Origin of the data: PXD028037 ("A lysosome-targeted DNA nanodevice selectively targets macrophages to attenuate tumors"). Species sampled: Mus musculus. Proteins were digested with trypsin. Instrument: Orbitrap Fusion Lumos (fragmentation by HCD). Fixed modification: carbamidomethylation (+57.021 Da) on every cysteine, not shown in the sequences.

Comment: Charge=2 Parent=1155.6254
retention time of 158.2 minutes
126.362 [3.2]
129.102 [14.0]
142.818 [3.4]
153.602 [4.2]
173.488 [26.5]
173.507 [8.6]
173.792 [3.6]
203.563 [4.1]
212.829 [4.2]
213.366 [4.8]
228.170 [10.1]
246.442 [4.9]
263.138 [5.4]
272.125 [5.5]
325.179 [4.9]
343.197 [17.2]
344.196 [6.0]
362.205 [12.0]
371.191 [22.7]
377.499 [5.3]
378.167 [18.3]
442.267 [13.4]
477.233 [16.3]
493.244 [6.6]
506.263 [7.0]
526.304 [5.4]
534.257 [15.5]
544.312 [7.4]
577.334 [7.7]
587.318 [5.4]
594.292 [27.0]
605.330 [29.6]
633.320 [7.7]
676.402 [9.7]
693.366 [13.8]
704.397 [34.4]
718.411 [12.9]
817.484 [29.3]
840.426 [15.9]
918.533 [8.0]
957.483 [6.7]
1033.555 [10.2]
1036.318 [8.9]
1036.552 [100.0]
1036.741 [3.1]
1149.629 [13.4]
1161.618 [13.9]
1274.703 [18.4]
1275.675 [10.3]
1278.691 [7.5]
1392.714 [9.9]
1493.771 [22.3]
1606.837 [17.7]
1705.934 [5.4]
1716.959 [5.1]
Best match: VKDVYVITDQIPVFVTMSQK
Conf.: 0.99
Formula: C106H172N24O31S
Calculated monoisotopic mass: 2309.2341 Da
Mass error: +0.9 ppm
Matched intensity: 74%
Species: Mus musculus
Observed mass: 2309.236 Da
Matched peaks: 362.205 [y3 +SQK]; 493.244 [y4 +M]; 594.292 [y5 +T]; 693.366 [y6 +V]; 840.426 [y7 +F]; 1036.552 [y9 +PV]; 1149.629 [y10 +I]; 1392.714 [y12 +DQ]; 1493.771 [y13 +T]; 1606.837 [y14 +I]; 1705.934 [y15 +V]; 228.170 [b2 +VK]; 343.197 [b3 +D]; 442.267 [b4 +V]; 605.330 [b5 +Y]; 704.397 [b6 +V]; 817.484 [b7 +I]; 918.533 [b8 +T]; 1033.555 [b9 +D]; 1161.618 [b10 +Q]; 1274.703 [b11 +I]; 1716.959 [b15]; 129.102 [y1-H2O]; 344.196 [y3-H2O]; 587.318 [b5-H2O]; 577.334 [a5]; 676.402 [a6]; 263.138 [VY internal]; 378.167 [DVY internal]; 477.233 [DVYV internal]; 506.263 [KDVY internal]; 544.312 [PVFVT internal]